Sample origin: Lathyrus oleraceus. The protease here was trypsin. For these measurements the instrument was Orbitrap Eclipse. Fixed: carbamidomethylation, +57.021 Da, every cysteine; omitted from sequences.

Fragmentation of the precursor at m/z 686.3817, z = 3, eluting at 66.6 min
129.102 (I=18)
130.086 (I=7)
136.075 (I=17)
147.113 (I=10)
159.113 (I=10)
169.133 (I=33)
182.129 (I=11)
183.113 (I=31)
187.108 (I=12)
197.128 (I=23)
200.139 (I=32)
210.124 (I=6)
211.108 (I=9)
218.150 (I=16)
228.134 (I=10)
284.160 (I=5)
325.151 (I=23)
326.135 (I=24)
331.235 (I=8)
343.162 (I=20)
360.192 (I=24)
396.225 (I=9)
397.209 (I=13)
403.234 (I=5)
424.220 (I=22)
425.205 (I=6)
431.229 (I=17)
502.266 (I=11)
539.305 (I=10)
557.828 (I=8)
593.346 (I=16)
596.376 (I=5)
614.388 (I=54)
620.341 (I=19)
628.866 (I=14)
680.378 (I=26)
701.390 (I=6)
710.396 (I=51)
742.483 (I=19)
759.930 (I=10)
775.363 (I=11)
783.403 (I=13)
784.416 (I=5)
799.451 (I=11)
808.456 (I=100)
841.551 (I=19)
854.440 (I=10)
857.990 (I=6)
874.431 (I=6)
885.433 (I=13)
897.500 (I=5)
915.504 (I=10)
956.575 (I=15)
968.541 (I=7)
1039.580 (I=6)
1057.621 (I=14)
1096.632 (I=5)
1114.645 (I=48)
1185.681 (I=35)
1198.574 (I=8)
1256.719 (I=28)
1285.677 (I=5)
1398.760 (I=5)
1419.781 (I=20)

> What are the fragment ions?
ion	m/z
y(1)	147.113
y(2)	218.150
y(3)	331.235
y(6)	614.388
y(7)	742.483
y(8)	841.551
y(9)	956.575
y(10)	1057.621
y(11)	1114.645
y(11)²⁺	557.828
y(12)	1185.681
y(12)²⁺	593.346
y(13)	1256.719
y(13)²⁺	628.866
y(14)	1419.781
y(14)²⁺	710.396
y(15)²⁺	759.930
y(16)²⁺	808.456
y(17)²⁺	857.990
y(18)²⁺	915.504
b(2)	228.134
b(3)	343.162
y(1)-H2O	129.102
y(1)-NH3	130.086
y(6)-H2O	596.376
y(11)-H2O	1096.632
y(14)-H2O²⁺	701.390
y(16)-H2O²⁺	799.451
b(2)-H2O	210.124
b(2)-NH3	211.108
b(3)-H2O	325.151
b(3)-NH3	326.135
b(4)-H2O	424.220
b(4)-NH3	425.205
b(6)-H2O	620.341
b(7)-H2O	783.403
b(8)-H2O	854.440
b(12)-H2O	1198.574
a(2)	200.139
p-H2O³⁺	680.378
internal-SV-CO	159.113
internal-VP-CO	169.133
internal-SV	187.108
internal-VP	197.128
internal-PSV	284.160
internal-PVY	360.192
internal-PVYA	431.229
internal-PVYAA	502.266
imm Y	136.075

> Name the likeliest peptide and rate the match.
QVDVPVYAAGTDVKPSVIAK
Assignment confidence: 99%

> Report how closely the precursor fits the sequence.
Compared with the calculated m/z (686.3808), the error amounts to +1.4 ppm.

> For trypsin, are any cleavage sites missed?
Missed cleavages: none.

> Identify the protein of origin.
signal-recognition-particle GTPase (KIW84_031312, A0A9D4XQV9, Pisum sativum), residues 224 to 243 (other genes whose proteins hold it: 2).